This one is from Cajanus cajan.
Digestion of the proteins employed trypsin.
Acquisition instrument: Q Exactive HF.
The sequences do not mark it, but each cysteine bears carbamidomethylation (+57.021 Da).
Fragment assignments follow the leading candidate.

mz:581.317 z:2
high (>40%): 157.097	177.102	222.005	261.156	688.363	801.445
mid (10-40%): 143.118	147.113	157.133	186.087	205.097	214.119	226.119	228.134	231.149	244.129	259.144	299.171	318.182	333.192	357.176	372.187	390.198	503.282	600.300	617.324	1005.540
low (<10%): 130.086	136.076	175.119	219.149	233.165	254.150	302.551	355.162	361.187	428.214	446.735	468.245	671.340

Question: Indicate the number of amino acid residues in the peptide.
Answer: Number of residues: 11.

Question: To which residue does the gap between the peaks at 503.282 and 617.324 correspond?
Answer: With a residue mass of 114.043, asparagine (N) matches the gap of 114.042.

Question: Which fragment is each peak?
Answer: 130.09: y1-NH3, 147.11: y1, 157.10: b2, 177.10: int GF-CO, 186.09: int AN, 205.10: int GF, 214.12: b3, 228.13: int NL, 244.13: y2-NH3, 261.16: y2, 299.17: int IAN, 318.18: int GFI, 333.19: a4, 357.18: int NLE, 361.19: b4, 372.19: y3-H2O, 390.20: y3, 428.21: int ANLE, 503.28: y4, 600.30: y5-NH3, 617.32: y5, 671.34: y6-NH3, 688.36: y6, 801.45: y7, 1005.54: y9

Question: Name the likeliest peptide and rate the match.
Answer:
1. GVGFIANLENK (very high)

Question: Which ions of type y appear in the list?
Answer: y1, y2, y3, y4, y5, y6, y7 and y9.

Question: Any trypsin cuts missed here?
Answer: No missed cleavages.

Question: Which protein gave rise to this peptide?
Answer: glutamate synthase (ferredoxin) (KK1_032080, A0A151RUY7), residues 102 to 112.

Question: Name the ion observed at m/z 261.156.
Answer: You are looking at y2 at m/z 261.156, which corresponds to the last 2 residues (NK), charge 1+.